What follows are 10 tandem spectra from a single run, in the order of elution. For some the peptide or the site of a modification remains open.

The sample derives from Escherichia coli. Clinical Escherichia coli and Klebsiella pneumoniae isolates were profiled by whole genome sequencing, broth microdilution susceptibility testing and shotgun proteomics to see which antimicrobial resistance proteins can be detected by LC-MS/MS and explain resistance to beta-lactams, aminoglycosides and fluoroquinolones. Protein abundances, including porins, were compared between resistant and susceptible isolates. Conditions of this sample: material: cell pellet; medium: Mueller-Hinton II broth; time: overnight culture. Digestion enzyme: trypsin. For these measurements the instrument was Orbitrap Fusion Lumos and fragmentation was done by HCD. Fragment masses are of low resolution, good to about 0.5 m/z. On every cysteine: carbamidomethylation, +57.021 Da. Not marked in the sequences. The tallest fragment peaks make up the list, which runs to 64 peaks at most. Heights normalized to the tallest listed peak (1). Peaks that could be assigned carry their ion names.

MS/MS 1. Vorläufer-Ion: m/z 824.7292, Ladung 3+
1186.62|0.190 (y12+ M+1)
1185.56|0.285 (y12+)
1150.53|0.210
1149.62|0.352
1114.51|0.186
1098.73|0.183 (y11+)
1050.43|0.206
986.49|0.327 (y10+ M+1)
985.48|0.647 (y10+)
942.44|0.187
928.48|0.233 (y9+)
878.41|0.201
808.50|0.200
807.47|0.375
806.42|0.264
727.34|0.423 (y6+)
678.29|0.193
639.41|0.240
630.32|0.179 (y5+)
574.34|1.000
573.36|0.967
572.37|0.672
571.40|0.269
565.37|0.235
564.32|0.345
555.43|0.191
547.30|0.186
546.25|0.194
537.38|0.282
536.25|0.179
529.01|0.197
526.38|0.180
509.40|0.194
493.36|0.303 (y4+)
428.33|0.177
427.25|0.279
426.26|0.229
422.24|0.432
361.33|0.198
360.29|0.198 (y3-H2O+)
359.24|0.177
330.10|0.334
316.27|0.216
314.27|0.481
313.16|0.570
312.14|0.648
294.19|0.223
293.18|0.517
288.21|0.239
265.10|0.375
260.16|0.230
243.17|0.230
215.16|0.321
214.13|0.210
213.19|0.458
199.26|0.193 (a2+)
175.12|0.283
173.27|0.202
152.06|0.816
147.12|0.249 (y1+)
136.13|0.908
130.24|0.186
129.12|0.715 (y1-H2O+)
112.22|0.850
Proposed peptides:
1. LLKENNCDSVISLGGGSPHDCAK isolated at M+1 (very likely, 90%)
Theoretical neutral mass: 2470.1581 Da | Matched intensity: 19% | Bond coverage: 8 of 22 | Source protein: Probable alcohol dehydrogenase (yiaY, P37686) | Measured neutral mass: 2471.166 Da (M+1 peak)

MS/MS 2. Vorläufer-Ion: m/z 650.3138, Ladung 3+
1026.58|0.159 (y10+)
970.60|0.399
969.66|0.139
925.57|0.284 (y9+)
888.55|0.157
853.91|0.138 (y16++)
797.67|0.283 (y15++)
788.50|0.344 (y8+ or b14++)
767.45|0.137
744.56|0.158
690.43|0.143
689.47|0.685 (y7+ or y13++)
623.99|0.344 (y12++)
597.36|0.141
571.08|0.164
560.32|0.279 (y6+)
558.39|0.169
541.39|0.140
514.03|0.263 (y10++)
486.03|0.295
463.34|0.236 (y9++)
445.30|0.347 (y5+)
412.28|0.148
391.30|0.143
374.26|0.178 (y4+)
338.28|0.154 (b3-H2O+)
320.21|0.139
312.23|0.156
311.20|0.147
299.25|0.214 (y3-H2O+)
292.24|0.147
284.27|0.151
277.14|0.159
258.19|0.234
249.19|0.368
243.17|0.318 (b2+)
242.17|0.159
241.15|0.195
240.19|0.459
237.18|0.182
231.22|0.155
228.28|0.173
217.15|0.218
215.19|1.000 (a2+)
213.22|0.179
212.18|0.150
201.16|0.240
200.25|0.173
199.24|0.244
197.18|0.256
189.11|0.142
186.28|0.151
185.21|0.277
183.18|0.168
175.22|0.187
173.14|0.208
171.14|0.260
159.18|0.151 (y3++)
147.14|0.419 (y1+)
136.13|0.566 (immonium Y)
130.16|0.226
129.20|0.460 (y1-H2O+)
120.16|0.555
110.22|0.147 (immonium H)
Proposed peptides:
1. EILSEMGYTHVEN(deam)AGGLK (near certain, 98%)
Theoretical neutral mass: 1947.9248 Da | Matched intensity: 44% | Bond coverage: 10 of 17 | Source protein: Thiosulfate sulfurtransferase PspE (pspE, P23857) | Measured neutral mass: 1947.920 Da

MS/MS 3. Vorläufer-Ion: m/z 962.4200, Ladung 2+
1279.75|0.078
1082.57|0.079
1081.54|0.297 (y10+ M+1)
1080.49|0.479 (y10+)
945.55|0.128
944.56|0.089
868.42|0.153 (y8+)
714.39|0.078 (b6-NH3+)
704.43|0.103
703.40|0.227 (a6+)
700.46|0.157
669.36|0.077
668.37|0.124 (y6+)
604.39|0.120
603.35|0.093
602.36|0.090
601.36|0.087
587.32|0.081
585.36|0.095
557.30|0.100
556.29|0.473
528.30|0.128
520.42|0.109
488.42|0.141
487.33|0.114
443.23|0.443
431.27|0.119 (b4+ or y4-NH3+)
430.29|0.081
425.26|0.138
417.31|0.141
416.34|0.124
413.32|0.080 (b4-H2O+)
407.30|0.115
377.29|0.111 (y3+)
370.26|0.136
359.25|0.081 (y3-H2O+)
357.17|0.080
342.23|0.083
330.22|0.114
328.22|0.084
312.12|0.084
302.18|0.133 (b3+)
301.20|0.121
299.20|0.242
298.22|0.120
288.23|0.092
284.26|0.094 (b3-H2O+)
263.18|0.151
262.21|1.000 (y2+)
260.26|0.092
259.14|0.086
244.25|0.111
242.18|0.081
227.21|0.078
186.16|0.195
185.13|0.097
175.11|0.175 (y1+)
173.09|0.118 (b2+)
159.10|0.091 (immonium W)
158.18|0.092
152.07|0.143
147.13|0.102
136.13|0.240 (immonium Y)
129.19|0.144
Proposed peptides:
1. TAEEWNIPDAEGYAN(deam)SR (near certain, 98%)
Theoretical neutral mass: 1922.8283 Da | Matched intensity: 38% | Bond coverage: 8 of 16 | Source protein: Anaerobic ribonucleoside-triphosphate reductase (nrdD, P28903) | Measured neutral mass: 1922.825 Da

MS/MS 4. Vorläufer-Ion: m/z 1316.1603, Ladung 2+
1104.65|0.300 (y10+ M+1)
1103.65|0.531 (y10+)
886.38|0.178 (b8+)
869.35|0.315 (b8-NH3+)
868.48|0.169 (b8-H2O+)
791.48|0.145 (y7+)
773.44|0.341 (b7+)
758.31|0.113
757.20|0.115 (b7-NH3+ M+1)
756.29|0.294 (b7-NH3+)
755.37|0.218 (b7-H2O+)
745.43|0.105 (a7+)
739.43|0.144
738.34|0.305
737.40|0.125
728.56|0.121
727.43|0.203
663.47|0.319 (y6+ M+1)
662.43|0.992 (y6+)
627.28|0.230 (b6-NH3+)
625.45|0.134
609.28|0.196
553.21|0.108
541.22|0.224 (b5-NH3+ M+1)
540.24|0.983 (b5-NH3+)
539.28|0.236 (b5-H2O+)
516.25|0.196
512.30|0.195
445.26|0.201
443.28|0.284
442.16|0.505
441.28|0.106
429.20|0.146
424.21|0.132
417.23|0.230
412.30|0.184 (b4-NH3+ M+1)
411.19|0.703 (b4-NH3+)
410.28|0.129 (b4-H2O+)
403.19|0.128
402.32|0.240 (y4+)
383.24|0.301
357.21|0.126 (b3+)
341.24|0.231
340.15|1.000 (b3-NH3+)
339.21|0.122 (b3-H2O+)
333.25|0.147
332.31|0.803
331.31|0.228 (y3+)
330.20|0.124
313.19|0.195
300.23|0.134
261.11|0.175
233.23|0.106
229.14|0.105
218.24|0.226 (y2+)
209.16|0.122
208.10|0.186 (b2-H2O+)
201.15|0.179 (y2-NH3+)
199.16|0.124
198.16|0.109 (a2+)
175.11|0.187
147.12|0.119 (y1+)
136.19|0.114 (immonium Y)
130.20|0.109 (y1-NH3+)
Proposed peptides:
1. QPMAESELLQGTLEPTNEPYAIAK isolated at M+1 (very likely, 90%)
Theoretical neutral mass: 2629.2945 Da | Matched intensity: 60% | Bond coverage: 10 of 23 | Source protein: GDP-L-fucose synthase (fcl, P32055) | Measured neutral mass: 2630.306 Da (M+1 peak)

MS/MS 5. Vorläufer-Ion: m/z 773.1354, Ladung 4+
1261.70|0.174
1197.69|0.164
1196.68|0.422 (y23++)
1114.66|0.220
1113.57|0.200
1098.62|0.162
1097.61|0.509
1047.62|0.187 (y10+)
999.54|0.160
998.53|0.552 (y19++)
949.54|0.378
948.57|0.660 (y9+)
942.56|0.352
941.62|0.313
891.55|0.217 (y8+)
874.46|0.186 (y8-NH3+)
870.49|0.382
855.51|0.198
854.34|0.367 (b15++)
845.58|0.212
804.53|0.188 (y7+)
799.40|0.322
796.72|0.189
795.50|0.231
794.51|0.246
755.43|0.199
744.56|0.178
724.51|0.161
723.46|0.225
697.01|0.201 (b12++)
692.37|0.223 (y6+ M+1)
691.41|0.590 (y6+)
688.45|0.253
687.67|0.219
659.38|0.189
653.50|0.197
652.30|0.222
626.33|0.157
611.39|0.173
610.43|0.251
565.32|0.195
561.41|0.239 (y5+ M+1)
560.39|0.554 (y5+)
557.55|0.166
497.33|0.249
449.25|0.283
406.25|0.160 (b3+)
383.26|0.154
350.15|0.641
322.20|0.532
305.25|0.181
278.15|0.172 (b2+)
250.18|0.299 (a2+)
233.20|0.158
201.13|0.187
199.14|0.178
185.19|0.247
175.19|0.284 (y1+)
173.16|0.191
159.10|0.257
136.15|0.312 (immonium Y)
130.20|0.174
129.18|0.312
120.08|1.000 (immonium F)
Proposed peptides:
1. NYQYKDHGSLVSLSNFSTVGSLMGNLTR isolated at M+1 (very likely, 85%)
2. NYQYKDHGSLVSLSN(deam)FSTVGSLMGNLTR (long shot, 15%)
The extra dalton could be deamidation or an isotope peak.
Theoretical neutral mass: 3087.5084 Da | Matched intensity: 38% | Bond coverage: 13 of 27 | Source protein: Type II NADH:quinone oxidoreductase (ndh, P00393) | Measured neutral mass: 3088.512 Da (M+1 peak)

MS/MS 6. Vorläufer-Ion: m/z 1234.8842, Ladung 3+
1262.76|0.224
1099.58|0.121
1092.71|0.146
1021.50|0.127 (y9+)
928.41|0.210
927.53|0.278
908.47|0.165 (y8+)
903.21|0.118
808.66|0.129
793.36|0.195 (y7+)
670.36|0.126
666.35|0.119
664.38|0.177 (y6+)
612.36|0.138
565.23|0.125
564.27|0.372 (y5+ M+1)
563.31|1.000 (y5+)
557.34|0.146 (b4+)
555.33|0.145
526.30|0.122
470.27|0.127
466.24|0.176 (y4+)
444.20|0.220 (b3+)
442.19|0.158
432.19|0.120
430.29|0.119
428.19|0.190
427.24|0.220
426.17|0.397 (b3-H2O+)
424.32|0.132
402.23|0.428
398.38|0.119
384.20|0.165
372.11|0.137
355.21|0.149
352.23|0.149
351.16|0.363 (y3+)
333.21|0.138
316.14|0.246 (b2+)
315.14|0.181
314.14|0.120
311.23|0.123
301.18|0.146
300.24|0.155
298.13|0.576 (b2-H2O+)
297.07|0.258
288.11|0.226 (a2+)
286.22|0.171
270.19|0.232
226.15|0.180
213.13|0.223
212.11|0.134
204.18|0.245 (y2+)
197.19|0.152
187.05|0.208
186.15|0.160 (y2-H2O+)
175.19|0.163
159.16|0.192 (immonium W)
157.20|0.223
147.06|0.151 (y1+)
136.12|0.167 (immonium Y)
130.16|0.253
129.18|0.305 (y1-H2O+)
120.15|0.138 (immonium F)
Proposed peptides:
1. EWQLSDNAAYMHYCPNETIDGIAIDETPDFGK isolated at M+2 (likely, 80%)
2. EWQLSDN(deam)AAYMHYCPNETIDGIAIDETPDFGK isolated at M+1 (long shot, 5%)
The extra dalton could be deamidation or an isotope peak.
Source protein: Phosphoserine aminotransferase (serC, Q8XEA7) | Measured neutral mass: 3701.631 Da (M+2 peak)

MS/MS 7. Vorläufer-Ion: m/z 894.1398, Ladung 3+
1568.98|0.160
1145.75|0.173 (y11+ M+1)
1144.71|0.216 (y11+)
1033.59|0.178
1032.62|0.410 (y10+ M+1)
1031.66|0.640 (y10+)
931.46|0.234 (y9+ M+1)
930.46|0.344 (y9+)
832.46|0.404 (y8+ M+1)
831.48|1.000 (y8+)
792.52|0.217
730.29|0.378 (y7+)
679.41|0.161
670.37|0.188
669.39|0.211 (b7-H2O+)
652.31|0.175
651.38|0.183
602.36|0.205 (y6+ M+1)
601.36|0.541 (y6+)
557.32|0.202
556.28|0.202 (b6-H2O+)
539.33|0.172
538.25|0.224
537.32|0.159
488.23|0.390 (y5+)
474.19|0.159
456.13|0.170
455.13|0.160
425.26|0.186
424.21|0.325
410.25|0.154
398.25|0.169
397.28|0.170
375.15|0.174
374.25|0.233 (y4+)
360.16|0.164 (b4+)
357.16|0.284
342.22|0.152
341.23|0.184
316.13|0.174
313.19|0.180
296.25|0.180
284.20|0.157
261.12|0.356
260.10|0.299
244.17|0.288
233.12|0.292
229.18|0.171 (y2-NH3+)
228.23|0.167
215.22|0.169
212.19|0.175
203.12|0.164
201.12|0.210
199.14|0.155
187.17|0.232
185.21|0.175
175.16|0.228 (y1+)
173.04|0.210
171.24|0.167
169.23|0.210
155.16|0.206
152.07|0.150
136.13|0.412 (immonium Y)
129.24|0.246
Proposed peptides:
1. SANSLTLINPTPYYLTVTELNAGAR isolated at M+1 (very likely, 90%)
Theoretical neutral mass: 2678.3915 Da | Matched intensity: 43% | Bond coverage: 10 of 24 | Source protein: Molecular chaperone FimC (fimC, A0A9Q6ZQD1) | Measured neutral mass: 2679.398 Da (M+1 peak)

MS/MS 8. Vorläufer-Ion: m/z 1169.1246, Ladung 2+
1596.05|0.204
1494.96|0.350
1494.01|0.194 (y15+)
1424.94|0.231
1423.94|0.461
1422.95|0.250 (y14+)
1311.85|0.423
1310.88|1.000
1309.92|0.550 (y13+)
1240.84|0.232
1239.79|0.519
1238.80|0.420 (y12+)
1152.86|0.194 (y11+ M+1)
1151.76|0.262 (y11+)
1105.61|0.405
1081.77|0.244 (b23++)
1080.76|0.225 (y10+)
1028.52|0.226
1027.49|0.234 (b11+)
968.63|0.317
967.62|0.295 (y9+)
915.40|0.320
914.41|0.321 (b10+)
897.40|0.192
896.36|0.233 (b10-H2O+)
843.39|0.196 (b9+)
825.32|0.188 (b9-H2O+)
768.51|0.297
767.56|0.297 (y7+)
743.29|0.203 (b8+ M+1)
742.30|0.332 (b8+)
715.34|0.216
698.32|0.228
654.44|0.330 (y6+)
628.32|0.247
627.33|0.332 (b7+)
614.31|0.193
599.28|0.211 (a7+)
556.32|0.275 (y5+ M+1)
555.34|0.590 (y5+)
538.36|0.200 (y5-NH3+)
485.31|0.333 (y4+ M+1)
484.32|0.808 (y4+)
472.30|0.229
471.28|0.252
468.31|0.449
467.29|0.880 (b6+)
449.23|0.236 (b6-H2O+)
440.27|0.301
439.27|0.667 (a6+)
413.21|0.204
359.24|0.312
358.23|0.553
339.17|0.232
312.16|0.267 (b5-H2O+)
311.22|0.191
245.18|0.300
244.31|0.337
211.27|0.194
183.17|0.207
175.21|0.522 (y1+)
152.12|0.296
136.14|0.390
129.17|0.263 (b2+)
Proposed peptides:
1. GASGGHCDTAIASALSIIVAPLVR isolated at M+1 (near certain, 99%)
Theoretical neutral mass: 2335.2318 Da | Matched intensity: 50% | Bond coverage: 16 of 23 | Source protein: Citrate lyase alpha chain (citF, P75726) | Measured neutral mass: 2336.235 Da (M+1 peak)

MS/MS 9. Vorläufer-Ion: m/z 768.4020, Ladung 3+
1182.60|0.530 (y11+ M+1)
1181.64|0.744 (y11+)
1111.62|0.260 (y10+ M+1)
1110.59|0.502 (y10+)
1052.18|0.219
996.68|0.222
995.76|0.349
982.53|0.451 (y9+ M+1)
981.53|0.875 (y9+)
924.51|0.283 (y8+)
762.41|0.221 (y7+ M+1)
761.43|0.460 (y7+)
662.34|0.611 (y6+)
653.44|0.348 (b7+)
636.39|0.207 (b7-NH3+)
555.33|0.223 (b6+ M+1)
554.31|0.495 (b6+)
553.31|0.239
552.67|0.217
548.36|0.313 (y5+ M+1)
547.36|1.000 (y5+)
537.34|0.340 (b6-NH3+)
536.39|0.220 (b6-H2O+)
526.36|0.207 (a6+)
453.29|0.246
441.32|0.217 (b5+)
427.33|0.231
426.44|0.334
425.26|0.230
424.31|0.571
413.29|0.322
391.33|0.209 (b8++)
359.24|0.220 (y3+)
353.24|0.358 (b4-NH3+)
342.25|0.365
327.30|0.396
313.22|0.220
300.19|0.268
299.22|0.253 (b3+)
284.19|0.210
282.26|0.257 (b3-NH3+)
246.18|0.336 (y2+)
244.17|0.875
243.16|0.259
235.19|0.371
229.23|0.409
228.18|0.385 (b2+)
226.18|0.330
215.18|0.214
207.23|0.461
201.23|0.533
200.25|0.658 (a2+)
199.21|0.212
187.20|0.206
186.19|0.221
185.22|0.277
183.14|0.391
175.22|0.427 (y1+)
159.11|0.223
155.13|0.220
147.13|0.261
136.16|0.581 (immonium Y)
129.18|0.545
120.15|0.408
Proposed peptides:
1. QVAAALVQAGNVAEGYVN(deam)GMLAR (near certain, 98%)
Theoretical neutral mass: 2302.1740 Da | Matched intensity: 52% | Bond coverage: 16 of 22 | Source protein: Multiphosphoryl transfer protein (fruB, P69812) | Measured neutral mass: 2302.184 Da

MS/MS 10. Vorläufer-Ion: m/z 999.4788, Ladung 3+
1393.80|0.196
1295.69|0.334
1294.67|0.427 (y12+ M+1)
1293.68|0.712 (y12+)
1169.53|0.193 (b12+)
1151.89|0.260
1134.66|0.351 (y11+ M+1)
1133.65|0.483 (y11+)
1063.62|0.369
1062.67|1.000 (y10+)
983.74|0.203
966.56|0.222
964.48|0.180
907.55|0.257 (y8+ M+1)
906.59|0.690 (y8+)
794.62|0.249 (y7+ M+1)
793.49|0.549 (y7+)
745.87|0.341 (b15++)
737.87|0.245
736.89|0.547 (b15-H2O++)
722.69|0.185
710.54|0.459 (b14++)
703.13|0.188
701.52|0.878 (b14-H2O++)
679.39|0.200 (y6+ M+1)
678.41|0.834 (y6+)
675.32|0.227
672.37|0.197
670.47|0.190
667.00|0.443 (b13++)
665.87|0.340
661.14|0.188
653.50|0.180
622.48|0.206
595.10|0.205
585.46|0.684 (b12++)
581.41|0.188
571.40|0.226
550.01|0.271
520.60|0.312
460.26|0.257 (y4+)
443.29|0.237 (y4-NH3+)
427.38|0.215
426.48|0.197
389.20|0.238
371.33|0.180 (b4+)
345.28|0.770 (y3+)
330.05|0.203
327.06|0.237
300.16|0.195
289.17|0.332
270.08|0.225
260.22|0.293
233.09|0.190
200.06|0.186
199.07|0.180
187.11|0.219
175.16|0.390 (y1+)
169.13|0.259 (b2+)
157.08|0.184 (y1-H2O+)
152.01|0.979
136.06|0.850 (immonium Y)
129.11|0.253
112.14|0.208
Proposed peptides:
1. APAMM(ox)AGHSLGEYSALVCAGVIDFADAVR isolated at M+1 (very likely, 85%)
2. APAM(ox)MAGHSLGEYSALVCAGVIDFADAVR isolated at M+1 (long shot, 15%)
The site of the modification is ambiguous.
Theoretical neutral mass: 2994.4038 Da | Matched intensity: 57% | Bond coverage: 15 of 28 | Source protein: Malonyl CoA-acyl carrier protein transacylase (fabD, Q8X8I7) | Measured neutral mass: 2995.415 Da (M+1 peak)